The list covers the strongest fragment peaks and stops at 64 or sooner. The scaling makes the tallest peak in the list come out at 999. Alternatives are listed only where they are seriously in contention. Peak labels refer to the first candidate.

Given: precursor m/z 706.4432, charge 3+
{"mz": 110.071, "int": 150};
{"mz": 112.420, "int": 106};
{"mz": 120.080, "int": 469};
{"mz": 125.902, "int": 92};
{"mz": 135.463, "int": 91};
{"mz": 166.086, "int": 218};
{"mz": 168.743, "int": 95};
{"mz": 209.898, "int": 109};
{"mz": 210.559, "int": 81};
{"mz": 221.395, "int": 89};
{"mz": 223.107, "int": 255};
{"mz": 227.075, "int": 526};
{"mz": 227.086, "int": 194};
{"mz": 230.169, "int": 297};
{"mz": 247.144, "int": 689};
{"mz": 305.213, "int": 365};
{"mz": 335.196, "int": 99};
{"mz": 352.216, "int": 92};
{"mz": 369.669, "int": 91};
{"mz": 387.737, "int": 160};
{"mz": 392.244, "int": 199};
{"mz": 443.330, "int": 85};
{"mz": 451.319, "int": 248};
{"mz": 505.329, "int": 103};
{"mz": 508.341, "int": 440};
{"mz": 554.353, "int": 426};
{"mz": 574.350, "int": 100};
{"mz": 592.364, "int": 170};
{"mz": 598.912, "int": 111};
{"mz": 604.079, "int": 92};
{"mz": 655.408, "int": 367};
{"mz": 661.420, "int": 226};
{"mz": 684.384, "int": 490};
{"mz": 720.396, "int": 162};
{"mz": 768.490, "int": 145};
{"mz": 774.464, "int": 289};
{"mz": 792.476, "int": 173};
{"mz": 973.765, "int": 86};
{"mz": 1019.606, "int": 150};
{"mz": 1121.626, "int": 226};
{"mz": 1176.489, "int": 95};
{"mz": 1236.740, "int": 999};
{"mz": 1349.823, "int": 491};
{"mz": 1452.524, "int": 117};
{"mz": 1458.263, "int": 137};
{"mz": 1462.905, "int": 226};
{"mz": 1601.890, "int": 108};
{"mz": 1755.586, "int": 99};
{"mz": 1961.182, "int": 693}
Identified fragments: imm(F) (120.080), intact tag (305.213), y1 (451.319), y2 (508.341), b5++ (554.353), y3 (655.408), y4 (768.490), b6 (1236.740), b7 (1349.823), b8 (1462.905)
Best hit: (tmtpro)-K(tmtpro)ALADELLFGK(tmtpro)
Probability: 99%
Lower-ranked matches: none found
Mods: a TMTpro tag on the N-terminus, a TMTpro tag on K1 and a TMTpro tag on K11
Error: +0.0 ppm
Explained intensity: 36%
Backbone bonds with an ion: 6 of 10
Precursor neutral mass: 2116.308 Da
Stretches of unproven order: K1-D5

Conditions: Proteolysis was carried out with trypsin. The instrument was Orbitrap Exploris 480. The peak lists were processed by MaxQuant, which moves fragments of known charge to their 1+ m/z.